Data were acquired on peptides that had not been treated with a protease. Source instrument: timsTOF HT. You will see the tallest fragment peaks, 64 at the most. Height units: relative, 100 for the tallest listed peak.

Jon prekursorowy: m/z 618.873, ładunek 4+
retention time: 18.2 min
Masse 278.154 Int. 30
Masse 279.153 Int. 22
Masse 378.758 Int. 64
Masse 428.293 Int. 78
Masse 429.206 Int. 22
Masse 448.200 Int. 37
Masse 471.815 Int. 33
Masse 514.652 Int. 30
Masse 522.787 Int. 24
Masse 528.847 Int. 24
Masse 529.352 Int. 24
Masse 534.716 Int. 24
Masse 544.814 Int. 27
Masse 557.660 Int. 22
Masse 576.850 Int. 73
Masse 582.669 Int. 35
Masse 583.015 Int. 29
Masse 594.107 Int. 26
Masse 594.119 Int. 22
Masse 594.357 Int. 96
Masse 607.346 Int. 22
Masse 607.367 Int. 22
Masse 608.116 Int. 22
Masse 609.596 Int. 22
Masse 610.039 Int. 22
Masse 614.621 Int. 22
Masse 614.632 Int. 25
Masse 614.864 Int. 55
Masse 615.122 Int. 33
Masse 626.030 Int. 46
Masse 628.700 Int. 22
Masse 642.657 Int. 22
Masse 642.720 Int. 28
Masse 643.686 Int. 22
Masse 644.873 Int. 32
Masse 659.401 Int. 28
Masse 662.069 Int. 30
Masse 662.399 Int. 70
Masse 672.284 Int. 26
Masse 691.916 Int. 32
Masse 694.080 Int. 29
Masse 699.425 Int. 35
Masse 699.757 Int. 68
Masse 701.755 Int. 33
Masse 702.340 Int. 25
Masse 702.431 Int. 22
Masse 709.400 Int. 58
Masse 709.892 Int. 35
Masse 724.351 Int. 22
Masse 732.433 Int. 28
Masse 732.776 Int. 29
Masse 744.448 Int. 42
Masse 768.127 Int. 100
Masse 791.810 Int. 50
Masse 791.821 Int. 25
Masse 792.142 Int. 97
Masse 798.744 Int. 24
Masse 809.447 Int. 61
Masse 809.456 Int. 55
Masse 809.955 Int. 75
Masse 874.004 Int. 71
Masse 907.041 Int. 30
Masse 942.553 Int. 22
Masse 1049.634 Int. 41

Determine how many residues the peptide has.
It has 22 residues.

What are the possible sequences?
VAAKKTKKSLESINSRLQLVMK
Confidence: very high
Not ruled out: none

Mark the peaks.
y20^3 768.127, y21^3 M+1 792.142, b8^2 428.293, y14^2 M+1 809.955, b19^3 M+1 699.757, y12^2 709.400, y14^2 809.456, y21^3 791.810, y19^3 744.448, y15^3 582.669, b19^3 699.425, y18^3 701.755, b9^2 471.815, y11^2 644.873, y2 278.154, b20^3 732.433, y9^2 544.814, y21^4 594.107, p-NH3^4 614.621